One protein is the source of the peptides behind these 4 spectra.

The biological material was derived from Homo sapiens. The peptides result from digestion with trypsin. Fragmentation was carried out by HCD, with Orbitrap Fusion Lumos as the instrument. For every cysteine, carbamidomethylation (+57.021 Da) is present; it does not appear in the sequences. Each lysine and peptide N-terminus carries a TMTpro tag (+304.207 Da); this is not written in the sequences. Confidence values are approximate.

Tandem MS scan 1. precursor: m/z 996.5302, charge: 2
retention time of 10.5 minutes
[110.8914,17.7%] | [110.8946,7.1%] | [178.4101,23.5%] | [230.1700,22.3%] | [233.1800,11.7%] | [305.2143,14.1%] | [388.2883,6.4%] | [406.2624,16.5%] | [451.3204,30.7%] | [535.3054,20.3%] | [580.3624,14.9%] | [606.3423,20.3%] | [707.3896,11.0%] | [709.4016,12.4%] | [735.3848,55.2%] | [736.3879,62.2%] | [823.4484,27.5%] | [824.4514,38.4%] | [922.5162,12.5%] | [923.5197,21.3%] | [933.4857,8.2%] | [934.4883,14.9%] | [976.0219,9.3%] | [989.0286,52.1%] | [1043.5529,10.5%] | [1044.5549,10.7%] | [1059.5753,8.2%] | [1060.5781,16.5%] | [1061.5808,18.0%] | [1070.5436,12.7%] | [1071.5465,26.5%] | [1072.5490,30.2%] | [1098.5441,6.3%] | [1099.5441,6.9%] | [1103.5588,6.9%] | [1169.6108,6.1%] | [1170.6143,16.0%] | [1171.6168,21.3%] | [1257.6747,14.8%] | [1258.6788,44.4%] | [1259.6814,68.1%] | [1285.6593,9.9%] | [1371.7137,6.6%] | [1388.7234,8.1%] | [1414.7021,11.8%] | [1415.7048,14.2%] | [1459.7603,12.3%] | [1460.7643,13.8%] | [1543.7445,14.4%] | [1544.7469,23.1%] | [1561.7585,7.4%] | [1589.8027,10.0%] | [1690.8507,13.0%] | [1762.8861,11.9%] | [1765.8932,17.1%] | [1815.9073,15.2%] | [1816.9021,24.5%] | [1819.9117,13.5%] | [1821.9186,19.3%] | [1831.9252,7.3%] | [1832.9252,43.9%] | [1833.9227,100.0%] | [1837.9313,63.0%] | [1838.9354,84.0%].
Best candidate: TEAEPTHVNEEK
Certainty: very high
Competing matches: none
Assigned peaks: tag ion (305.2143), b1 (406.2624), y1 (451.3204), b2 (535.3054), y2 (580.3624), b3 (606.3423), a4 (707.3896), y3 (709.4016), b4 (735.3848), y4 (823.4484), y5 (922.5162), b6 (933.4857), y6 (1059.5753), b7 (1070.5436), b8 (1169.6108), y8 (1257.6747)

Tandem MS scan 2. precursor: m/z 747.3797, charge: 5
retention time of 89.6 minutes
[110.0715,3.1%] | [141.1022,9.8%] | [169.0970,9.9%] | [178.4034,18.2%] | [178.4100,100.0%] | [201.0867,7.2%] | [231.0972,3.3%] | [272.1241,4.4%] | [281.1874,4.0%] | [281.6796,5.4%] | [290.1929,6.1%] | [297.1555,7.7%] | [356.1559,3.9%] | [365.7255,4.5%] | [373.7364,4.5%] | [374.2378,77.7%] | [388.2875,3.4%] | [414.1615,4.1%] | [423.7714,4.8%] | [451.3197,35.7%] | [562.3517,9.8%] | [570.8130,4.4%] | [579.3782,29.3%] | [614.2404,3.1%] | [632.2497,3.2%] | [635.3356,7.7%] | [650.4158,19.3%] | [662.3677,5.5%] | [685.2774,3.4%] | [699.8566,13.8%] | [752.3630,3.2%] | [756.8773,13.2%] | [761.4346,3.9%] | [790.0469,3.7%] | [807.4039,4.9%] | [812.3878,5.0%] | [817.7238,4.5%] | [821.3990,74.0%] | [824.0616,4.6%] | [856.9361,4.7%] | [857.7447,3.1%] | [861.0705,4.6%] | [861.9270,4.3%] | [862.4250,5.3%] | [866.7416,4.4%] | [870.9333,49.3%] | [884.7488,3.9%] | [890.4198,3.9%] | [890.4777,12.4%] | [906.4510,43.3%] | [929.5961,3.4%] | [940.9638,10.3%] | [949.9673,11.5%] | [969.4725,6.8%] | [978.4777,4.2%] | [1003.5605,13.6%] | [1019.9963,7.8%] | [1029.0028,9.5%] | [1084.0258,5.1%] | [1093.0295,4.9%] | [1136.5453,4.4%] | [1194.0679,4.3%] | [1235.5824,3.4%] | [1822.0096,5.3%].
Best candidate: DEIVEIHEENEVASGTQSGGTEAEAVPAQK
Certainty: very high
Competing matches: none
Assigned peaks: H immonium (110.0715), internal-PA-CO (141.1022), internal-PA (169.0970), internal-EA (201.0867), internal-TE (231.0972), internal-AEA (272.1241), y2-NH3^2 (281.6796), y2^2 (290.1929), internal-PAQ (297.1555), y4-NH3^2 (365.7255), y4^2 (374.2378), y5^2 (423.7714), y1 (451.3197), y2-NH3 (562.3517), b7^2 (570.8130), y2 (579.3782), b8^2 (635.3356), y3 (650.4158), b3 (662.3677), b9^2 (699.8566), b10^2 (756.8773), b4 (761.4346), b11-H2O^2 (812.3878), b11^2 (821.3990), b12-H2O^2 (861.9270), b12-NH3^2 (862.4250), b12^2 (870.9333), b5 (890.4777), b13^2 (906.4510), b14-H2O^2 (940.9638), b14^2 (949.9673), b15-H2O^2 (969.4725), b15^2 (978.4777), b6 (1003.5605), b16-H2O^2 (1019.9963), b16^2 (1029.0028), b17-H2O^2 (1084.0258), b17^2 (1093.0295), b18^2 (1136.5453), b21-NH3^2 (1235.5824)

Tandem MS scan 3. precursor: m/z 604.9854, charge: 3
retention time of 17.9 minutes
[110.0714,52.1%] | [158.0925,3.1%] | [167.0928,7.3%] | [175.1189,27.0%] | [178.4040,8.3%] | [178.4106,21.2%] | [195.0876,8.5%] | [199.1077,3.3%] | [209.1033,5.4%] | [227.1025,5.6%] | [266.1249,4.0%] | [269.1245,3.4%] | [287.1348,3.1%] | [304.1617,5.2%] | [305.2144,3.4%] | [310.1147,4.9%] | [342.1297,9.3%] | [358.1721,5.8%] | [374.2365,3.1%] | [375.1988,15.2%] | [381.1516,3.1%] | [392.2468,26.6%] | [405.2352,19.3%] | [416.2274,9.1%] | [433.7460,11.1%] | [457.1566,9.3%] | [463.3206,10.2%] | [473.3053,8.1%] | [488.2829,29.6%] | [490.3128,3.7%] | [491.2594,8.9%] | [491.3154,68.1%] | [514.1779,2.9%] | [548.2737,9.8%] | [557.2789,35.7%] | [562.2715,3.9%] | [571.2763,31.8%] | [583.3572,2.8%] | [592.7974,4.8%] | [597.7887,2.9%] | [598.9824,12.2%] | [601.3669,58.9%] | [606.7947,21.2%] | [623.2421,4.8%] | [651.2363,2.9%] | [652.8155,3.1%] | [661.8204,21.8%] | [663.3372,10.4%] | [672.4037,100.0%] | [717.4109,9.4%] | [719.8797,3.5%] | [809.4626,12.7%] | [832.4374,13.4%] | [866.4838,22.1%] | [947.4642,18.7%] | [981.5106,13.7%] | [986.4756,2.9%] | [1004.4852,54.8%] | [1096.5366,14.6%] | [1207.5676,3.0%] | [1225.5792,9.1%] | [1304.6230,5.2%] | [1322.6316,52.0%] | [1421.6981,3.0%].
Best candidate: SVPEDDGHALLAER
Certainty: very high
Competing matches: none
Assigned peaks: H immonium (110.0714), y1-NH3 (158.0925), internal-GH-CO (167.0928), y1 (175.1189), internal-GH (195.0876), internal-PE-CO (199.1077), internal-HA (209.1033), internal-PE (227.1025), internal-GHA (266.1249), y2-NH3 (287.1348), y2 (304.1617), tag ion (305.2144), internal-DGH (310.1147), internal-PED (342.1297), y3-NH3 (358.1721), y3 (375.1988), internal-DGHA (381.1516), b1 (392.2468), y7^2 (405.2352), y8^2 (433.7460), internal-PEDD (457.1566), a2 (463.3206), b2-H2O (473.3053), y4 (488.2829), y9^2 (491.2594), b2 (491.3154), internal-PEDDG (514.1779), b8-H2O^2 (562.2715), b8^2 (571.2763), y5-H2O (583.3572), b9-H2O^2 (597.7887), p-H2O^3 (598.9824), y5 (601.3669), b9^2 (606.7947), internal-PEDDGH (651.2363), y12-H2O^2 (652.8155), y12^2 (661.8204), b10^2 (663.3372), y6 (672.4037), b4 (717.4109), b11^2 (719.8797), y7 (809.4626), b5 (832.4374), y8 (866.4838), b6 (947.4642), y9 (981.5106), b7-H2O (986.4756), b7 (1004.4852), y10 (1096.5366), y11-H2O (1207.5676), y11 (1225.5792), y12-H2O (1304.6230), y12 (1322.6316), y13 (1421.6981)

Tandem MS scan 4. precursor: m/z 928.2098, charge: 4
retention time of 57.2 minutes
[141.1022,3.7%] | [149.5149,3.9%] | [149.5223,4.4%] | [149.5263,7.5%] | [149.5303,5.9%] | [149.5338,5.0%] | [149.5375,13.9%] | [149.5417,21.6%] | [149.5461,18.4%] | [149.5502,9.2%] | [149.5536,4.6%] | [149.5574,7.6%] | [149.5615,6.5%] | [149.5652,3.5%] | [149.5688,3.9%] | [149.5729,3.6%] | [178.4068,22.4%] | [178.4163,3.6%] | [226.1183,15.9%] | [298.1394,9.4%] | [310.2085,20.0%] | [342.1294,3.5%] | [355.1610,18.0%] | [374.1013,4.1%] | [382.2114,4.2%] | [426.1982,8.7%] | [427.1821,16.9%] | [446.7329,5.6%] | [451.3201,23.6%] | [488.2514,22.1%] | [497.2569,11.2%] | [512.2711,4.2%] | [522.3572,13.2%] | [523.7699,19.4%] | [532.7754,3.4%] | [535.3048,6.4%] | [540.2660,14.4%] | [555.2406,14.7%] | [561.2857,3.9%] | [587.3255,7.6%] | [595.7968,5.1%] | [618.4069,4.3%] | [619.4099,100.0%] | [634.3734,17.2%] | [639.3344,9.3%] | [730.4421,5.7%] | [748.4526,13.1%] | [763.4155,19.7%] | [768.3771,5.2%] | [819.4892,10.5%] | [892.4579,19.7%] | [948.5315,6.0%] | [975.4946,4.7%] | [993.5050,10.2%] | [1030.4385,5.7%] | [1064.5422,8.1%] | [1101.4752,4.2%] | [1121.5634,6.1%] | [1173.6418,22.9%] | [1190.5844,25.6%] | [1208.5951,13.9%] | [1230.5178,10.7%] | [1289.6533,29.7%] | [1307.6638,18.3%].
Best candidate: TEVEETAGSVPAEELVEM[+15.9949]DAEPQEAEPAK
Certainty: very high
Competing matches: none
Assigned peaks: internal-PQ (226.1183), internal-PAE (298.1394), y3^2 (310.2085), internal-EPQ (355.1610), internal-AEPQ (426.1982), internal-PAEE (427.1821), y1 (451.3201), y2 (522.3572), b2 (535.3048), internal-PAEEL (540.2660), internal-PQEAE (555.2406), y8^2 (587.3255), y3 (619.4099), b3 (634.3734), internal-PAEELV (639.3344), y4-H2O (730.4421), y4 (748.4526), b4 (763.4155), y5 (819.4892), b5 (892.4579), y6 (948.5315), b6-H2O (975.4946), b6 (993.5050), b7 (1064.5422), b8 (1121.5634), y8 (1173.6418), b9-H2O (1190.5844), b9 (1208.5951), b10-H2O (1289.6533), b10 (1307.6638)

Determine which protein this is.
A-kinase anchor protein 12 (AKAP12, Q02952).